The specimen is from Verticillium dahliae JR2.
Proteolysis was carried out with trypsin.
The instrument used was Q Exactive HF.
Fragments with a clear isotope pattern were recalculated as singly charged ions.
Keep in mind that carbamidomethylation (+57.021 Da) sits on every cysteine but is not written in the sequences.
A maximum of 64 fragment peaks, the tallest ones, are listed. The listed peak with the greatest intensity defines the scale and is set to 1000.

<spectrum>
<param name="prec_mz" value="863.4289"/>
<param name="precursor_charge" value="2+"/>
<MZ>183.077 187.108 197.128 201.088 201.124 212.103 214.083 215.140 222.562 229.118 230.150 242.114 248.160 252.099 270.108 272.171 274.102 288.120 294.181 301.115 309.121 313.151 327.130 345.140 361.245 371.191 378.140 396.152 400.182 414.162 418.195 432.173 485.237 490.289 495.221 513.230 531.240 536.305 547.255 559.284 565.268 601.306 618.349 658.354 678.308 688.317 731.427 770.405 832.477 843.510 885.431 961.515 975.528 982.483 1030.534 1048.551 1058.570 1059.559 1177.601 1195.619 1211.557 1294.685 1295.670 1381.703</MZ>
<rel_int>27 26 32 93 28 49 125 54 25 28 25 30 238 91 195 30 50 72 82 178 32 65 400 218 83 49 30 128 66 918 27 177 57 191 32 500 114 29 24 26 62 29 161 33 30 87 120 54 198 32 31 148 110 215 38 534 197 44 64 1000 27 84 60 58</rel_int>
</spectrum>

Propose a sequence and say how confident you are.
[Acetyl]-ASSGSVFSETLQEITK (0.99)

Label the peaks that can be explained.
b2-18: 183.08
internal SV: 187.11
internal TL-18: 197.13
b2: 201.09
internal TL: 215.14
y2-18: 230.15
y2: 248.16
b3-18: 270.11
b3: 288.12
b4-18: 327.13
b4: 345.14
y3: 361.25
internal LQE: 371.19
b5-18: 414.16
b5: 432.17
y4: 490.29
b6-18: 513.23
b6: 531.24
y5: 618.35
b7: 678.31
y6: 731.43
y7: 832.48
y8: 961.52
y9-18: 1030.53
y9: 1048.55
y10-18: 1177.60
y10: 1195.62
y11: 1294.69
y12: 1381.70

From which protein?
Reverse transcriptase domain-containing protein (BJF96_g8067, A0A2J8BV03), residues 2 to 17.

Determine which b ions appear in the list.
b2, b3, b4, b5, b6 and b7.

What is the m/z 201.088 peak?
The peak at m/z 201.088 is assigned to b2, which represents the first 2 residues (AS), charge 1+.

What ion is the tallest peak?
At m/z 1195.619 the ion is y10, which denotes the last 10 residues (FSETLQEITK), charge 1+.